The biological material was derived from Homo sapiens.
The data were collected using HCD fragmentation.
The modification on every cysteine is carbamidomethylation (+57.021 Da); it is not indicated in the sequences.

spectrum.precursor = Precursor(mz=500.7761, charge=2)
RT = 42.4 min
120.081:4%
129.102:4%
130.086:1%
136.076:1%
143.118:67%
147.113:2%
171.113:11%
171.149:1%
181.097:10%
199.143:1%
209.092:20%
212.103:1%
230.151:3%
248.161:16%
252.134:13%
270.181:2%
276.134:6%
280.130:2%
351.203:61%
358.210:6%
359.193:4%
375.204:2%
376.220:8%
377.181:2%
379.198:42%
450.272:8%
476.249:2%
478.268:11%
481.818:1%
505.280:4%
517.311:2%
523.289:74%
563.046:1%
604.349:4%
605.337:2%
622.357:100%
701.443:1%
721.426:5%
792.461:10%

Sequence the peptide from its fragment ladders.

The 2+ precursor at m/z 500.7761 corresponds to a neutral mass of 999.538 Da.

In the y series, reading runs from the C-terminus and begins at water plus a proton (19.018):
y1 147.113: +128.095 = K
y2 248.161: +101.048 = T
y3 376.220: +128.059 = Q
y4 523.289: +147.069 = F
y5 622.357: +99.068 = V
y6 721.426: +99.069 = V
y7 792.461: +71.035 = A
Difference between MH+ and the last y ion: 208.08 = a gap that may be A + H (this step gives no order)

With a proton (1.007) as the starting point, the b ladder from the N-terminus reads:
b2 209.092: +208.085 = a gap that may be A + H (this step gives no order)
b3 280.130: +71.038 = A
b4 379.198: +99.068 = V
b5 478.268: +99.070 = V

That gives [208.085]AVVFQTK; these steps do not settle the rest.

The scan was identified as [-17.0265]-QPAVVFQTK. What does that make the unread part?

[-17.0265]-QP weighs 208.085, for the gap of 208.085.
Total: 999.539 Da calculated, 999.538 Da from the precursor.

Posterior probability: 99%
Annotated peaks:
  120.081 immonium F
  129.102 y1-H2O
  130.086 y1-NH3
  143.118 internal AV-CO
  147.113 y1
  171.113 internal AV
  171.149 internal VV-CO
  181.097 a2
  199.143 internal VV
  209.092 b2
  230.151 y2-H2O
  248.161 y2
  252.134 a3
  270.181 internal AVV
  276.134 internal FQ
  280.130 b3
  351.203 a4
  358.210 y3-H2O
  359.193 y3-NH3
  375.204 internal VFQ
  376.220 y3
  377.181 internal FQT
  379.198 b4
  450.272 a5
  476.249 internal VFQT
  478.268 b5
  505.280 y4-H2O
  523.289 y4
  604.349 y5-H2O
  622.357 y5
  721.426 y6
  792.461 y7